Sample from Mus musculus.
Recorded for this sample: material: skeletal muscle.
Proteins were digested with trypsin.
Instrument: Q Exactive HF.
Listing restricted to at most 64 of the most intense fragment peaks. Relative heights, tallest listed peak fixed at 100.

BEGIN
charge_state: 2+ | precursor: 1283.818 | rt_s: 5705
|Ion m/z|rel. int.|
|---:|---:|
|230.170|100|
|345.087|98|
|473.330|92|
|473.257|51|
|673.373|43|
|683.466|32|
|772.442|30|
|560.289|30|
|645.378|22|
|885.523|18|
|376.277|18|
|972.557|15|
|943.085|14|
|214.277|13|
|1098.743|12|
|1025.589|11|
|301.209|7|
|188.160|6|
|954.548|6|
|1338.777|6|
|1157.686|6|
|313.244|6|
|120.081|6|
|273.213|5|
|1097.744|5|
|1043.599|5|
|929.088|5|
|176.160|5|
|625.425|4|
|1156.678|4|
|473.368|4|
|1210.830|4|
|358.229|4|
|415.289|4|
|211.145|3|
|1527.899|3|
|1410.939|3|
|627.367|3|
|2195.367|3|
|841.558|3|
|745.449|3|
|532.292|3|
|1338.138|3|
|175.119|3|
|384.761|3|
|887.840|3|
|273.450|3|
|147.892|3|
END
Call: [TMT6plex]-AGDSIVLSAISILGK[TMT6plex]PLPK[TMT6plex]
Reliability: 99%
PTMs: a TMT 6/10/11-plex tag on the N-terminus, a TMT 6/10/11-plex tag on K15 and a TMT 6/10/11-plex tag on K19 | Molecular formula: C110[13C]12H211N24[15N]3O31 | Explained intensity: 73% | Bonds covered: 15 of 18 | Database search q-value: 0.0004 | From protein: Titin (Ttn, A2ASS6) | Position in protein: 22181-22199 | Taxon: Mus musculus
Assignments:
  211.145 internal PL
  230.170 cleaved tag
  273.213 a1
  301.209 b1
  358.229 b2
  376.277 y1
  415.289 internal GK[TMT6plex]
  473.257 b3
  473.330 y2
  532.292 a4
  560.289 b4
  625.425 internal LGK[TMT6plex]P
  645.378 a5
  673.373 b5
  683.466 y4
  772.442 b6
  841.558 y12++
  885.523 b7
  954.548 b8-H2O
  972.557 b8
  1025.589 b9-H2O
  1043.599 b9
  1097.744 y6
  1156.678 b10
  1157.686 b10 isotope
  1210.830 y7
  1338.777 b12-H2O
  1410.939 y9